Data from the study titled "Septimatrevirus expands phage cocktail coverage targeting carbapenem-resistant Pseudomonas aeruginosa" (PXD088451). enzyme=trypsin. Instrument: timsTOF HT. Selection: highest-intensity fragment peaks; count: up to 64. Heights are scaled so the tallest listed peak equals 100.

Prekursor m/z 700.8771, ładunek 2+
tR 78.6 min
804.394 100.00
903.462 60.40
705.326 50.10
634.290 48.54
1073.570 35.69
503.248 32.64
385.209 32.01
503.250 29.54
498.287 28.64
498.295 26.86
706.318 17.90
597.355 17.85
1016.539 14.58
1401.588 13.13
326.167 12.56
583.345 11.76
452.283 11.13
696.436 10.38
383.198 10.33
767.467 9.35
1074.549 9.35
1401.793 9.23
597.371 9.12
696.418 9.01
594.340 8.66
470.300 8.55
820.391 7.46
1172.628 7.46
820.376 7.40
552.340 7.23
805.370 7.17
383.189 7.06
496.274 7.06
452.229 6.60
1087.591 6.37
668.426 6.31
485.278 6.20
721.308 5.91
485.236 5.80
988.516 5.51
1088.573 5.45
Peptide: DVIGLVVAMPDGSK (confident)
Chemical formula: C61H105N15O20S; Monoisotopic mass: 1399.7381 Da; Precursor error: +1.1 ppm; Intensity explained: 63%; Protein match: Tail fiber protein (A0AB39AIG4); Position in protein: 96-109; Observed mass: 1399.740 Da; Residues the ladder does not order: D1-I3, P10-K14
Fragment assignments: 503.248: y5+; 634.290: y6+; 705.326: y7+; 804.394: y8+; 903.462: y9+; 452.229: y9++; 1016.539: y10+; 1073.570: y11+; 385.209: b4+; 498.295: b5+; 597.355: b6+; 696.436: b7+; 767.467: b8+; 485.236: y5-H2O+; 470.300: a5+